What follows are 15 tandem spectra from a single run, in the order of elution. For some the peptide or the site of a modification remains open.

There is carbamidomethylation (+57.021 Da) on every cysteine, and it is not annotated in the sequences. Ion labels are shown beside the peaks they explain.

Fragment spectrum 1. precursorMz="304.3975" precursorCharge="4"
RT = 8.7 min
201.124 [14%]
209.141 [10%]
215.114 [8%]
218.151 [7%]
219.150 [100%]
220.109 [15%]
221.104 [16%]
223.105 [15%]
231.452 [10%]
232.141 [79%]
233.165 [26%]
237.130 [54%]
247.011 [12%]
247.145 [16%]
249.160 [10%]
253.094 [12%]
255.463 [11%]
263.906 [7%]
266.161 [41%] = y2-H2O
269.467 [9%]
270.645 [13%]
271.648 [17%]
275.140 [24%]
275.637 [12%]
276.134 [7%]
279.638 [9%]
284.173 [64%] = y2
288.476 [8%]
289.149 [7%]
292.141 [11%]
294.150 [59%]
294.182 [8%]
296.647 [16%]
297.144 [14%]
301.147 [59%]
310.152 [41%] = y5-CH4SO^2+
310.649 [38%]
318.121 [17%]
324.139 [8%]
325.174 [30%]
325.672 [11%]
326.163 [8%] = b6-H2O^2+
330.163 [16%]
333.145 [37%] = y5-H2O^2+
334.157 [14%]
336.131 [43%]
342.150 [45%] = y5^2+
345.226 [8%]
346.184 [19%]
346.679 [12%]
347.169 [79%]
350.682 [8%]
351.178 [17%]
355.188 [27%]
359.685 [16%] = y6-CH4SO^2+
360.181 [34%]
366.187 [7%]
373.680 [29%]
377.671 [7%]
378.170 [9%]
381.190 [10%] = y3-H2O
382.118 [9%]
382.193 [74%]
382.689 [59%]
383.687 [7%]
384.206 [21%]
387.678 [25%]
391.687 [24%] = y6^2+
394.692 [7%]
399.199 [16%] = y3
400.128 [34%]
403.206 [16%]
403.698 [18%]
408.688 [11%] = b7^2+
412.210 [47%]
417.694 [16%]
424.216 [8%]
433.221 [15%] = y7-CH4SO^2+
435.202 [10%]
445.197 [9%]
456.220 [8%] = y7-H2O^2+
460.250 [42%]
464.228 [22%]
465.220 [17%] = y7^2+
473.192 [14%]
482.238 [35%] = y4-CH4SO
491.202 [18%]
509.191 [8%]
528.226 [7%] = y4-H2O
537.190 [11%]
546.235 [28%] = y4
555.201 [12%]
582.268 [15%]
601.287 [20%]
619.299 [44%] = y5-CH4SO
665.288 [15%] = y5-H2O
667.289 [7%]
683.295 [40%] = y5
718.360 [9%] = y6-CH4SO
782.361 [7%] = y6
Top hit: GEVFVHM[Oxidation]DHK
Reliability: very high

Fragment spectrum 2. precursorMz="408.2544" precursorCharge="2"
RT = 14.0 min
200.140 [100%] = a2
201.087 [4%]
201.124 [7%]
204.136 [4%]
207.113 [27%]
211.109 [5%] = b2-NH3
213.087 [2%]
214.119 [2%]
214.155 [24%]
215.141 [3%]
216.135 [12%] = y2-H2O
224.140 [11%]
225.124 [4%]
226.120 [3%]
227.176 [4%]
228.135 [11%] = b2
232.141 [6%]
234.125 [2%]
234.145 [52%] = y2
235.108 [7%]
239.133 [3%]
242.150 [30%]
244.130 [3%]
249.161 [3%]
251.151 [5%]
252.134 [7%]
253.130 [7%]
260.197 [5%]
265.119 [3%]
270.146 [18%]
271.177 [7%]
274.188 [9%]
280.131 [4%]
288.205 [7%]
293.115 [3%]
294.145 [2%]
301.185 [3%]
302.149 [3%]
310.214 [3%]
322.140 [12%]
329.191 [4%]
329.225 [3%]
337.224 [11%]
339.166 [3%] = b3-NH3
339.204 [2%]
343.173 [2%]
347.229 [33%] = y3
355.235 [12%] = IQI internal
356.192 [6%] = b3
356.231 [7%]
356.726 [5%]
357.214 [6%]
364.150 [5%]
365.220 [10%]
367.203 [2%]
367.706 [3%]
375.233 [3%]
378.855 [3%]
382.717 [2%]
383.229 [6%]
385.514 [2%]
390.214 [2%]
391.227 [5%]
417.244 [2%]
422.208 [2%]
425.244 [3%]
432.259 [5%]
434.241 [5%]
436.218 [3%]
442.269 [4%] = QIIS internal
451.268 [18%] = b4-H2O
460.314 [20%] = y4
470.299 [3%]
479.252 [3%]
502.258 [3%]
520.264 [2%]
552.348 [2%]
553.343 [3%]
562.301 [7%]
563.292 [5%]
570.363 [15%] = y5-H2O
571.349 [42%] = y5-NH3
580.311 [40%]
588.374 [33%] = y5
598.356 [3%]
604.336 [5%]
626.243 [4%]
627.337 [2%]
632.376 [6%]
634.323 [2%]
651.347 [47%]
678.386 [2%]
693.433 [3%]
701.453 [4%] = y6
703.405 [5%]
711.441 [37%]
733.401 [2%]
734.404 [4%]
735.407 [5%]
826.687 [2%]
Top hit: NIQIISK
Reliability: moderate

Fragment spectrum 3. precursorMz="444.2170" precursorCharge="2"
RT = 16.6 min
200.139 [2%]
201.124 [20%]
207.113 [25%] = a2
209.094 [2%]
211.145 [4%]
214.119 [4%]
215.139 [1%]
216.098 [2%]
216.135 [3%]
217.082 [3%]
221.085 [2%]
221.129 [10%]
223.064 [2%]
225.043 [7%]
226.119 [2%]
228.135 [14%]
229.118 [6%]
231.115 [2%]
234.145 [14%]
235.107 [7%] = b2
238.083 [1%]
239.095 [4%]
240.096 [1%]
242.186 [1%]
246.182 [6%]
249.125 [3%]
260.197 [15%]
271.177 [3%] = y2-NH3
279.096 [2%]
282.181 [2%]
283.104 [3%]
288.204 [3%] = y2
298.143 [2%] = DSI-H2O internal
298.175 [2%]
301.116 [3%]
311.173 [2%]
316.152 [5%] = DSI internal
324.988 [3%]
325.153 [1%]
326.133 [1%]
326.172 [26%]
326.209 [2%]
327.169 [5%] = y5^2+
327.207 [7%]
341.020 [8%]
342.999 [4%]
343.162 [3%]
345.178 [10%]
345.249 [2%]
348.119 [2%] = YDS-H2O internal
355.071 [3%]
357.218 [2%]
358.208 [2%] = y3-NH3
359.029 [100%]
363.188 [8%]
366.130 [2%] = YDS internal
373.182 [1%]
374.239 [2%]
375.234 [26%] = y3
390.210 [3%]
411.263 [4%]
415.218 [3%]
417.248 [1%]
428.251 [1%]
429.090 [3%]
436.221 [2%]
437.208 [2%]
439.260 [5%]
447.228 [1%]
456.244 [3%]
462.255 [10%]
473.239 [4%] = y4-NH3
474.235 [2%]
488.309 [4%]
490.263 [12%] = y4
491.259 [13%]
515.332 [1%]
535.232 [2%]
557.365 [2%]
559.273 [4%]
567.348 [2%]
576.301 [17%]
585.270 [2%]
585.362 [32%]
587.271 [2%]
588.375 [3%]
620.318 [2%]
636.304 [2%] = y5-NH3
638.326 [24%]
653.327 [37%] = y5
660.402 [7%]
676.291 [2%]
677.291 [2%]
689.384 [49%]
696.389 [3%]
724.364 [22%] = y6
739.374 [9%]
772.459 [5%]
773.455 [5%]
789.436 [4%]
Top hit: YAYDSIR
Reliability: high

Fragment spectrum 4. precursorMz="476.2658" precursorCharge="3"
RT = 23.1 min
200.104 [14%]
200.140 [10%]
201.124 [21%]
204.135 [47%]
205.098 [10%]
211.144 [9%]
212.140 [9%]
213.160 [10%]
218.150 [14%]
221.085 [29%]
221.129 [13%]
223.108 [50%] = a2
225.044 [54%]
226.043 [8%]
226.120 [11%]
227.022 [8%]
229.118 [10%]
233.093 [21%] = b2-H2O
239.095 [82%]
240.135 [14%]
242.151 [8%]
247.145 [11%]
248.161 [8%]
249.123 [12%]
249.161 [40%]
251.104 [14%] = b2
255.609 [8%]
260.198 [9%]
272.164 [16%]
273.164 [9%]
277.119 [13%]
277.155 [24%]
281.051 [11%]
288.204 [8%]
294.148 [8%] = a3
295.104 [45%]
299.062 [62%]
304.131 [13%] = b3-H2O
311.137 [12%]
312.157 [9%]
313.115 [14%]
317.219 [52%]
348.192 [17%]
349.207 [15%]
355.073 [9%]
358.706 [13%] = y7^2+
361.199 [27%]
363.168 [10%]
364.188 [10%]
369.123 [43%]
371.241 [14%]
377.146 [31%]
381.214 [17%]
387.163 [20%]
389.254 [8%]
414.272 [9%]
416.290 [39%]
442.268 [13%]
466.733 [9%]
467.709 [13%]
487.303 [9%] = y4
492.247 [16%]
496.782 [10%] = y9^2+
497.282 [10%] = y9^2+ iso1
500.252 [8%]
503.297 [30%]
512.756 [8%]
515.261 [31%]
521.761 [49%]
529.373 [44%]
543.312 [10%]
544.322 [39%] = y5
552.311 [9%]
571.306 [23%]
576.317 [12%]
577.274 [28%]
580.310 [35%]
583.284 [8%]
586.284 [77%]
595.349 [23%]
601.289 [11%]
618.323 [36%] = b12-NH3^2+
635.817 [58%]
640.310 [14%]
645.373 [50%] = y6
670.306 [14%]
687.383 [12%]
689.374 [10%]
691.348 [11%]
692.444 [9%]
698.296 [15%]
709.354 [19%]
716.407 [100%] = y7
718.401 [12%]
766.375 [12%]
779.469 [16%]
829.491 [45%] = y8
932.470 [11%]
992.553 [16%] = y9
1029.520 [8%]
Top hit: YSALYLATGSKPR
Reliability: high
Further peaks fit a co-eluting peptide: KVDVEFEAQYAK (3+, m/z 476.25): 218.150 y2; 381.214 y3; 442.268 b4; 580.310 y5; 709.354 y6

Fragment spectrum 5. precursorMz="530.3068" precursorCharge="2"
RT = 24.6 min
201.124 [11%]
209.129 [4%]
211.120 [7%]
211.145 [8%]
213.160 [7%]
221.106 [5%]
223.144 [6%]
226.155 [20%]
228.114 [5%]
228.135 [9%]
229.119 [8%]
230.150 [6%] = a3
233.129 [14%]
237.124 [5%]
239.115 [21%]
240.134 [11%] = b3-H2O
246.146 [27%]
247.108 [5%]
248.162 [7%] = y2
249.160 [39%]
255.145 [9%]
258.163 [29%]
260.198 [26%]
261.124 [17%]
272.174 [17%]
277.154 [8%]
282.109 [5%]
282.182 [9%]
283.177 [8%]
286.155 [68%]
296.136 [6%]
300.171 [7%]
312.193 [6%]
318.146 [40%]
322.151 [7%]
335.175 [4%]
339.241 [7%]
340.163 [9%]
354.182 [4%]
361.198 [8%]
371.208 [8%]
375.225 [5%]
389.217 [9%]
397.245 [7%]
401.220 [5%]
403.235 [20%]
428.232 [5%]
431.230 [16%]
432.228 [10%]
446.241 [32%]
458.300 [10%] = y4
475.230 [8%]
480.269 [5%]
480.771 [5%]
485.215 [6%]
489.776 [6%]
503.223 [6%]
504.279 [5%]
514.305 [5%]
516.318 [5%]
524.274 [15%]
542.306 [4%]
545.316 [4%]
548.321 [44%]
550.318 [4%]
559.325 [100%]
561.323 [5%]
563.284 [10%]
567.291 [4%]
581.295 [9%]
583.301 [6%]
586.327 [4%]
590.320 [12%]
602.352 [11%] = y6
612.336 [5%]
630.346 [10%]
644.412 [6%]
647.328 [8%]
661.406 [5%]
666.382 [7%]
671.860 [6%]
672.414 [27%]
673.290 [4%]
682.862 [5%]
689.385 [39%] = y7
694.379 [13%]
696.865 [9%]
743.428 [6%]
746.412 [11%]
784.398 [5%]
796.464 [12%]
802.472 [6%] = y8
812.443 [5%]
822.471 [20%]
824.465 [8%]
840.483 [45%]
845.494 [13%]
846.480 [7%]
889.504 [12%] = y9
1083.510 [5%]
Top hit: GISISGSPITK
Reliability: high

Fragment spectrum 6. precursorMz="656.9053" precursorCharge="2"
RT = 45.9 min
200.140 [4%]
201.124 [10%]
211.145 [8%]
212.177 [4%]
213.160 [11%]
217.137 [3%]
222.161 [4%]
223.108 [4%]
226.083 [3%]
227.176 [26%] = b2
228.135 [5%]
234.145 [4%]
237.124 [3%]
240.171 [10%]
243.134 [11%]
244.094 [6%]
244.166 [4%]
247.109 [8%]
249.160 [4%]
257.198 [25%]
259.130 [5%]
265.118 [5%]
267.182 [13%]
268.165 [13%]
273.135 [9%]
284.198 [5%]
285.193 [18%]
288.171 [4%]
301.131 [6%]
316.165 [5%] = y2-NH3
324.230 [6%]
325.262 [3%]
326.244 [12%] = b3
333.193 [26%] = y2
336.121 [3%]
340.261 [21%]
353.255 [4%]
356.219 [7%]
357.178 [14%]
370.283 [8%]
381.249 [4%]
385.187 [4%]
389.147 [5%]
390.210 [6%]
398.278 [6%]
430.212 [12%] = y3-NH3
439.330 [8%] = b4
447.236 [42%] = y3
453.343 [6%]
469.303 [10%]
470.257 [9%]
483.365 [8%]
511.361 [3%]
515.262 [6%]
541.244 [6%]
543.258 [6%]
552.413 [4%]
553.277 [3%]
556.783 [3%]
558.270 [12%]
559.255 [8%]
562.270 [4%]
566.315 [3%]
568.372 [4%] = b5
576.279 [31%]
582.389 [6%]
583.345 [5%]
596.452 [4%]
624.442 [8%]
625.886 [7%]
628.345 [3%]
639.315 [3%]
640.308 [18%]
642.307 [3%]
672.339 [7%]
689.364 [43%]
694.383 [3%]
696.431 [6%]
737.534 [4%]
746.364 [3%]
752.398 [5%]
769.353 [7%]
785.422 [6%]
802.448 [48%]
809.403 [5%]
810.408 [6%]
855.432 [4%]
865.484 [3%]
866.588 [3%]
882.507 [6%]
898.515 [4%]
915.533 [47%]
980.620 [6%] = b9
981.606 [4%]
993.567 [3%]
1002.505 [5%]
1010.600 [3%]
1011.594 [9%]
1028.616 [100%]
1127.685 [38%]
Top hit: ILVLELGKNWK
Reliability: low

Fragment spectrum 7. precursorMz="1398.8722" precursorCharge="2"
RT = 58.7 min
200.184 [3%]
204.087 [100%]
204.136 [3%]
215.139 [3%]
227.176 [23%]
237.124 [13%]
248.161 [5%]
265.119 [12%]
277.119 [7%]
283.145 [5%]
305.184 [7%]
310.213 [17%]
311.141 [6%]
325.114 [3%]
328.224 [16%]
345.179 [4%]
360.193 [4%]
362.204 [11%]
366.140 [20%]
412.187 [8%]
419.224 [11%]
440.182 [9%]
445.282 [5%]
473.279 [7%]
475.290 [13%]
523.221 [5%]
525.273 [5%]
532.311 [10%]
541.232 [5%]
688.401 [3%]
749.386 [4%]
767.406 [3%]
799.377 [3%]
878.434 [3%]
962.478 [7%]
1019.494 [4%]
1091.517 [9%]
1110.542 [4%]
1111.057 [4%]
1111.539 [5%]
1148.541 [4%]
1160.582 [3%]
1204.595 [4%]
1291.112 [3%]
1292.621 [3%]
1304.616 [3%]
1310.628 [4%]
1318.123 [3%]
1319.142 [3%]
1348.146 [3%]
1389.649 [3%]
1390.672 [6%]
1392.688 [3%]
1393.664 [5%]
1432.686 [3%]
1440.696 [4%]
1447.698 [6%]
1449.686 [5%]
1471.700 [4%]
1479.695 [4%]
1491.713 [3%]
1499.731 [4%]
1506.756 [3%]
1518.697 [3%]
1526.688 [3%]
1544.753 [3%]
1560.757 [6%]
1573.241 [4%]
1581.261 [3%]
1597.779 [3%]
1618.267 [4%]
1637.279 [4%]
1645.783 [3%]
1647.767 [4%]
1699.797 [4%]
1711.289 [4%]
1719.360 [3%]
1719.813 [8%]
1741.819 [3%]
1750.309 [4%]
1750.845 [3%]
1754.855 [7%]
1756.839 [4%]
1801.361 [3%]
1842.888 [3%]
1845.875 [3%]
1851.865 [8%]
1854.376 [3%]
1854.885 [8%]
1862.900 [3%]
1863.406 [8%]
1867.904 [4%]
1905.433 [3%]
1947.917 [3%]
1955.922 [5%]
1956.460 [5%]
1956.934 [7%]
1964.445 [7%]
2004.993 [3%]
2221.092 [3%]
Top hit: unassigned

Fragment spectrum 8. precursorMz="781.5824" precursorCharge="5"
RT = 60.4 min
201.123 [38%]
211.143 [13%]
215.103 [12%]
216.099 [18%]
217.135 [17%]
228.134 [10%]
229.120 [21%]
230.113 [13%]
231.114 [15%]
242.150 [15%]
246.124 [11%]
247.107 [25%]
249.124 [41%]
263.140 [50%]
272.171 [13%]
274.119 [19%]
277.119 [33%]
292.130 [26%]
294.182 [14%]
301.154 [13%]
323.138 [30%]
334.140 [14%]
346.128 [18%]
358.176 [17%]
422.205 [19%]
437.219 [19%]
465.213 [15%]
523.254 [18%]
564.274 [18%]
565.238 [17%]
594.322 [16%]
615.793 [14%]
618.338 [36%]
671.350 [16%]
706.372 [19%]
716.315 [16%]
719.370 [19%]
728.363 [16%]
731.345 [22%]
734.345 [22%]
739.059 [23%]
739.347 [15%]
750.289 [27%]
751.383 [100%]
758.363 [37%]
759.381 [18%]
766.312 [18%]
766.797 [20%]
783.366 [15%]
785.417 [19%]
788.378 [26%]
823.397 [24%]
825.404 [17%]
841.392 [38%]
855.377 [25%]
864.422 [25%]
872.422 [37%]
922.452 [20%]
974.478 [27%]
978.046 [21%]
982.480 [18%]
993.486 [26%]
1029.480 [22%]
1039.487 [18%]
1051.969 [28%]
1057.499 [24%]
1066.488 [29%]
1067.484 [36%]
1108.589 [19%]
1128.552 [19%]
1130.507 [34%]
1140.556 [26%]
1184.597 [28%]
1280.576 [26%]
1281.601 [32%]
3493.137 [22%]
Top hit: unidentified

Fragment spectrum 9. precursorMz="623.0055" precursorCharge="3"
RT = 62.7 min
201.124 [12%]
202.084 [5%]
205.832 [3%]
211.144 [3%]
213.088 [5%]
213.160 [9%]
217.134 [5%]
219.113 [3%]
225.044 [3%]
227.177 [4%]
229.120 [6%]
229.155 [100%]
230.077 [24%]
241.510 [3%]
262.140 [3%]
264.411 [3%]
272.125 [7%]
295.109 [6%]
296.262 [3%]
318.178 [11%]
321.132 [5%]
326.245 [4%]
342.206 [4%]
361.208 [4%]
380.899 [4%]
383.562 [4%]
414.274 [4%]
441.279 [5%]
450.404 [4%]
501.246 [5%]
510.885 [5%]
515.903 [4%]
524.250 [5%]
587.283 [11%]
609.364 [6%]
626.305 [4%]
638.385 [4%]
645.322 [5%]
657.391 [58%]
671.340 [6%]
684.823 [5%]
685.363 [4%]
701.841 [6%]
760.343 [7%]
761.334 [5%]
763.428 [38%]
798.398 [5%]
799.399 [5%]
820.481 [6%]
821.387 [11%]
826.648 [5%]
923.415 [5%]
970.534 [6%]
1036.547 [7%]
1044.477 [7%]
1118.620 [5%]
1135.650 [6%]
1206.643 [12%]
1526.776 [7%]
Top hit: no reliable match

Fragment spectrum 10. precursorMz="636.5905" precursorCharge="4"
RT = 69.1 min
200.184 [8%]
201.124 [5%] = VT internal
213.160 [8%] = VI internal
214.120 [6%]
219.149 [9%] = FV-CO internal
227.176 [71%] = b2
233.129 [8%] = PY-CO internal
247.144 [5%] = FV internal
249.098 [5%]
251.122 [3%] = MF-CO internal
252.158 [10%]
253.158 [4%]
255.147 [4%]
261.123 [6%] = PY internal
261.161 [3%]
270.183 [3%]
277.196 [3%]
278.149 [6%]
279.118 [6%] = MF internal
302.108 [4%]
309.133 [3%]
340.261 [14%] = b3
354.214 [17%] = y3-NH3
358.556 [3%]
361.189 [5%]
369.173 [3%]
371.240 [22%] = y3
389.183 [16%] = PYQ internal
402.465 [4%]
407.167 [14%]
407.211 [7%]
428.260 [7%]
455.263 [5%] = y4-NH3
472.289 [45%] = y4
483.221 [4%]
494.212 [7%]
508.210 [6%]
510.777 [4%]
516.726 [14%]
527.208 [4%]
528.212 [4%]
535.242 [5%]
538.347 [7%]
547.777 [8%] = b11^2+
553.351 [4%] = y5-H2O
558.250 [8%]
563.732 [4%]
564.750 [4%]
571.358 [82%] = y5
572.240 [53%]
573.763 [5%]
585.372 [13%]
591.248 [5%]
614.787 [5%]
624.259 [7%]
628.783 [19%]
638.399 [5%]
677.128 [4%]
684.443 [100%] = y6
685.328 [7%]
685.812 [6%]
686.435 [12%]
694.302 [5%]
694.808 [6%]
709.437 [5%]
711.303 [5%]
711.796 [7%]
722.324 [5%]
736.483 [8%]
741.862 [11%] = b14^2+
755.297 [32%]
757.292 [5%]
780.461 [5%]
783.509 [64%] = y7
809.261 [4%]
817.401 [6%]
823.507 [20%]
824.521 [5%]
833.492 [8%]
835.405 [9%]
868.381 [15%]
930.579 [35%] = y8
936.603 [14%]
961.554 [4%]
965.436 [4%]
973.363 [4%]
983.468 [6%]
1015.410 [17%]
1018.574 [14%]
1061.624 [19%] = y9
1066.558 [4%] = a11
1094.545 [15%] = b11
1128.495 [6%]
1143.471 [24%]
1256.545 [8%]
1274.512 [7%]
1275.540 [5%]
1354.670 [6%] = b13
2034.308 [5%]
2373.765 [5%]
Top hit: LLLPMGSHGGMPYQMFVIVTPVR
Reliability: very high

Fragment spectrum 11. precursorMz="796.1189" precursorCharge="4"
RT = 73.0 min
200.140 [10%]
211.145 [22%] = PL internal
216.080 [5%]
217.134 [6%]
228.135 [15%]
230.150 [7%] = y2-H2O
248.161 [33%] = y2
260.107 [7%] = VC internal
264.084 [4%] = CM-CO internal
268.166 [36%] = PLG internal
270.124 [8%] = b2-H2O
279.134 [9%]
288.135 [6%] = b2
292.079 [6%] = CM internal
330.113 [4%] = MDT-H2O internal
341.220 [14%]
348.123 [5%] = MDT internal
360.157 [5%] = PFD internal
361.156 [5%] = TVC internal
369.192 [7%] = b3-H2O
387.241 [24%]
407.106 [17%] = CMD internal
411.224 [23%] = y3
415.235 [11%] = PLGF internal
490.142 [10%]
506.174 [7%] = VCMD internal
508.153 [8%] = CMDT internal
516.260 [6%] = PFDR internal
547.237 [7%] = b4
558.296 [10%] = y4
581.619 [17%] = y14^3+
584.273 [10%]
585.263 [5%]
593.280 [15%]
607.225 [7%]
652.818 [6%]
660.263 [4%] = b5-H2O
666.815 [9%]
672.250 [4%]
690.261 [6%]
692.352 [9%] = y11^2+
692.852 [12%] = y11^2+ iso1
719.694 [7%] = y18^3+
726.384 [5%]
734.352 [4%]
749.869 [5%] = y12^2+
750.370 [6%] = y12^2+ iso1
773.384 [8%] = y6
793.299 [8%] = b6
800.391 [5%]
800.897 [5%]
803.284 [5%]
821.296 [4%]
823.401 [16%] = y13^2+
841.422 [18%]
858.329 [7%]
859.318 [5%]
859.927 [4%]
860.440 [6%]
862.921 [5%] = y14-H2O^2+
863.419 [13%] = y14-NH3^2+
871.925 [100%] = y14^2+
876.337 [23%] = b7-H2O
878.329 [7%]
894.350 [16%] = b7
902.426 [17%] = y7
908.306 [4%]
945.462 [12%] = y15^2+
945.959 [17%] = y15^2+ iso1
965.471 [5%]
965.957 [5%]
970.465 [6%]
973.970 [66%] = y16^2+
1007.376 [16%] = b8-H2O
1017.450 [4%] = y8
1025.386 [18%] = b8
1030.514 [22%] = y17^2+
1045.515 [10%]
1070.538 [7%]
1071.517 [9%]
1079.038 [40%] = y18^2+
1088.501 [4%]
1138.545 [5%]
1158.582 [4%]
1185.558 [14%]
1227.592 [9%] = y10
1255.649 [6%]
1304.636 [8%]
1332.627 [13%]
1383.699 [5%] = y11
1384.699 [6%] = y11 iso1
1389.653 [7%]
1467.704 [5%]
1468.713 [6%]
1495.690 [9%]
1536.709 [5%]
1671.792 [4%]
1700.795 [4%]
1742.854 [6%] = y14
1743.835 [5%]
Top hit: WTVCMDTMPLGFPFDRPIDETNFYTK
Reliability: very high

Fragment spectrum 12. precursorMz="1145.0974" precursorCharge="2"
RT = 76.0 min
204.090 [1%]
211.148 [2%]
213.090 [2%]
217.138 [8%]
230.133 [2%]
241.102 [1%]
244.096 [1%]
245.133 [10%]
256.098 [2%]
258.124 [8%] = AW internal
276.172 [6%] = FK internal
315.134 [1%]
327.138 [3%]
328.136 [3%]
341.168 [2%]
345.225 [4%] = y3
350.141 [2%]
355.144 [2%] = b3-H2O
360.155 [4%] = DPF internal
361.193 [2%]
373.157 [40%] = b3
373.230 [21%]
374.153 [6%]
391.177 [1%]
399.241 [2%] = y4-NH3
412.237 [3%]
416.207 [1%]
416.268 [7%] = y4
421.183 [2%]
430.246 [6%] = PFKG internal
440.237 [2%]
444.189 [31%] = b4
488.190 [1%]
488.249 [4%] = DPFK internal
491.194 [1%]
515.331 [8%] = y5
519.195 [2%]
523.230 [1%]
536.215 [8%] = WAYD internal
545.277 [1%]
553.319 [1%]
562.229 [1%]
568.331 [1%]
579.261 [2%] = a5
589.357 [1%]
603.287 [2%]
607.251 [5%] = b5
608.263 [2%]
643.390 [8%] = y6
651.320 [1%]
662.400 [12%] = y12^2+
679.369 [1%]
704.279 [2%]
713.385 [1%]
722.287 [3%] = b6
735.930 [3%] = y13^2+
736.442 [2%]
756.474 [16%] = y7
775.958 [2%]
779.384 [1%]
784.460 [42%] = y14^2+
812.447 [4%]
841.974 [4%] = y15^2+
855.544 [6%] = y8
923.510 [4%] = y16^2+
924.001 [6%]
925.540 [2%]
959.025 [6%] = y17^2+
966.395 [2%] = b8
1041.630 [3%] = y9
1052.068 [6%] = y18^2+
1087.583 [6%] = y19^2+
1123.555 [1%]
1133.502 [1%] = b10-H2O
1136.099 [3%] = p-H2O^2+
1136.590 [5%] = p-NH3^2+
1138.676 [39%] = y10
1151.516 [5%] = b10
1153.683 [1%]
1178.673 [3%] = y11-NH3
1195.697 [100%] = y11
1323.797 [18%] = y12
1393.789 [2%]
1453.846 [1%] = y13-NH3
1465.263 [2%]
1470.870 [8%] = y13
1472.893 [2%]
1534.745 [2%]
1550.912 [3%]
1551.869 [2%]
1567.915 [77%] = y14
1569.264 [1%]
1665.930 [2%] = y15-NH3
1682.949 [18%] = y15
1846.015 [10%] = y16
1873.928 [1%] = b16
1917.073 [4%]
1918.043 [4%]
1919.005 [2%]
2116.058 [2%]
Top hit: DAWAYDPFKGPWVLQVAGLR
Reliability: very high

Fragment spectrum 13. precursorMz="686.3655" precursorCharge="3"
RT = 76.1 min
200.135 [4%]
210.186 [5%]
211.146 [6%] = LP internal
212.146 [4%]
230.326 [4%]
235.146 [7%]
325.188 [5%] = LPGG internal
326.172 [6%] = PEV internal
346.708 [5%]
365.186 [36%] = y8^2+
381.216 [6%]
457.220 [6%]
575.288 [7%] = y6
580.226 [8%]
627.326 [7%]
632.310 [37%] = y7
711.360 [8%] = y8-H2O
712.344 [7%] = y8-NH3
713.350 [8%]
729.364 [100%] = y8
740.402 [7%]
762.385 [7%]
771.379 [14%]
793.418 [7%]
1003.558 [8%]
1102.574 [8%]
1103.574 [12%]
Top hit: TGFGLPEVMLGLLPGGGGTQR
Reliability: low

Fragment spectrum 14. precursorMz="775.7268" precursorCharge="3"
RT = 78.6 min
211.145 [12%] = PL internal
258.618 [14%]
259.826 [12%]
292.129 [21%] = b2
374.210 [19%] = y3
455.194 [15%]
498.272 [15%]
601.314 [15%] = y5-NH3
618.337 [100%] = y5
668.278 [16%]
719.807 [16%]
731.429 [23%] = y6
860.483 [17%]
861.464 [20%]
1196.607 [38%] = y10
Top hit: YQTSYYPLLSSYQLPFAQR
Reliability: high

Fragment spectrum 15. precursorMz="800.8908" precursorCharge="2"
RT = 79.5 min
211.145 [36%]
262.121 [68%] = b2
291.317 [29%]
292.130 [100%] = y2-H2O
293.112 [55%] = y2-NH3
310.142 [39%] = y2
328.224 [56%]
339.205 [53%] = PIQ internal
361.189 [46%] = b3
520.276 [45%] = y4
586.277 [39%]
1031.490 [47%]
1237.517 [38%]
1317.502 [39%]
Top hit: FNVWEELYPIQY
Reliability: high

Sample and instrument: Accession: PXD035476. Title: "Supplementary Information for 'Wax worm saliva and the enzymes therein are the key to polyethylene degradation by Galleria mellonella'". Sample origin: Galleria mellonella. Experimental condition: material: saliva; time: larva; medium: beeswax. The protein sample was treated with trypsin for digestion. Mass spectrometer: Q Exactive HF.